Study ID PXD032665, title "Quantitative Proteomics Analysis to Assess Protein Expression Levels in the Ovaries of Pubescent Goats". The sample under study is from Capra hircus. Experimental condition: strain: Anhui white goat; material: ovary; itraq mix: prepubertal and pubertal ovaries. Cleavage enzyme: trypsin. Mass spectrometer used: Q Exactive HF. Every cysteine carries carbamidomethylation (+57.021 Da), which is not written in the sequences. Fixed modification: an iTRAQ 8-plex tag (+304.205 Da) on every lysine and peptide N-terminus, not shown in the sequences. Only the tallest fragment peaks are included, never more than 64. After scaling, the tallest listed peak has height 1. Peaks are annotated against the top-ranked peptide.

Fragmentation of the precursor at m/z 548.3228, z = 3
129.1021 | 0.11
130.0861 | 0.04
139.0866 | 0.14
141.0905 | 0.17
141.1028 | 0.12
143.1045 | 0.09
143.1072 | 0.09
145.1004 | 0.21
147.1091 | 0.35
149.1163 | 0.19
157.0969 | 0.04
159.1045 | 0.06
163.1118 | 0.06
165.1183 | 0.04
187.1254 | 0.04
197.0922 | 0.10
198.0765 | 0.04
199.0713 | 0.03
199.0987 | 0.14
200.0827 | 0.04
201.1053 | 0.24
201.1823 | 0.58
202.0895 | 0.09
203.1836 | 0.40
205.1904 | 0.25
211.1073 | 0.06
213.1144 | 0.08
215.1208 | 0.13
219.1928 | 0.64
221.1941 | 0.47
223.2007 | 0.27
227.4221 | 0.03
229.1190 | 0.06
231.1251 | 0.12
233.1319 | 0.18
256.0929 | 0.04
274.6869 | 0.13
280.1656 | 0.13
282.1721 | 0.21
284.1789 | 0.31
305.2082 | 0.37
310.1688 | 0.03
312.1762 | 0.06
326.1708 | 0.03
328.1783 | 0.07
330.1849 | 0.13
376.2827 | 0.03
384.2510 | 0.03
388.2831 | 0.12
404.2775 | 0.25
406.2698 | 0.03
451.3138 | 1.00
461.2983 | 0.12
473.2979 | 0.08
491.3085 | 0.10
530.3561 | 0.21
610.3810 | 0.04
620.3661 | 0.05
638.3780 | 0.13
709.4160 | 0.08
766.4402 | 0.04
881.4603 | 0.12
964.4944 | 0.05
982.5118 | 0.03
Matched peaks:
- 451.3138: y1
- 274.6869: y2++
- 404.2775: b1
- 491.3085: b2
- 638.3780: b3
- 709.4160: b4
- 766.4402: b5
- 881.4603: b6
- 982.5118: b7
- 530.3561: y2-H2O
- 473.2979: b2-H2O
- 620.3661: b3-H2O
- 964.4944: b7-H2O
- 376.2827: a1
- 610.3810: a3
- 305.2082: cleaved tag
Leading candidate: VSFAGDTIPK
Probability: 0.99
Elemental formula: C61[13C]14H123N17[15N]2O21 | Precursor error: -5.2 ppm | Explained intensity: 28% | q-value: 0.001 | Observed mass: 1641.947 Da